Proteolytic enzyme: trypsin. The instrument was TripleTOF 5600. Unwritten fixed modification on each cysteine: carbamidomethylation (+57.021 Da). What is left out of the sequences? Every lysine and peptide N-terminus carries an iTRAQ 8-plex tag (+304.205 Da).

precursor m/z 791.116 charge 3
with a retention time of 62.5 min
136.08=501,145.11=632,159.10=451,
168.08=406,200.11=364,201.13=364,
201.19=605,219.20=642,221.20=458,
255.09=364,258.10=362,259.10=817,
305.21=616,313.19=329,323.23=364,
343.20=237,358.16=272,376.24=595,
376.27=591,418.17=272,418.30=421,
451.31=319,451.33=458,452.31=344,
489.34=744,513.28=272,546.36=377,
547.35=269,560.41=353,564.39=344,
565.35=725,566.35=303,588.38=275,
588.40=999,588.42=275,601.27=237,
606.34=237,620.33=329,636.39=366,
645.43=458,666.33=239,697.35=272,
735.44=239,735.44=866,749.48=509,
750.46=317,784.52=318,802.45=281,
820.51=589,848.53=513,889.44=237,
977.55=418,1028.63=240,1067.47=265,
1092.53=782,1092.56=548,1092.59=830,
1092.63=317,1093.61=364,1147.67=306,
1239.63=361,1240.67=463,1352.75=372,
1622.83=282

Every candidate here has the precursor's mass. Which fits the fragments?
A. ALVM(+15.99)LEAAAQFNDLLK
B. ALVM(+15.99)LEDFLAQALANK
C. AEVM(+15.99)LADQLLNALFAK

The answer is ALVM(+15.99)LEDFLAQALANK, option B. How many b and y ions match? 6 for A, 12 for B and 1 for C.

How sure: high
Annotated peaks: 451.31 y(1) | 565.35 y(2) | 636.39 y(3) | 749.48 y(4) | 820.51 y(5) | 489.34 b(2) | 588.40 b(3) | 735.44 b(4) | 848.53 b(5) | 977.55 b(6) | 1092.59 b(7) | 1239.63 b(8) | 1352.75 b(9) | 547.35 y(2)-H2O | 784.52 b(5)-CH4SO | 560.41 a(3) | 313.19 LAQ internal | 305.21 intact tag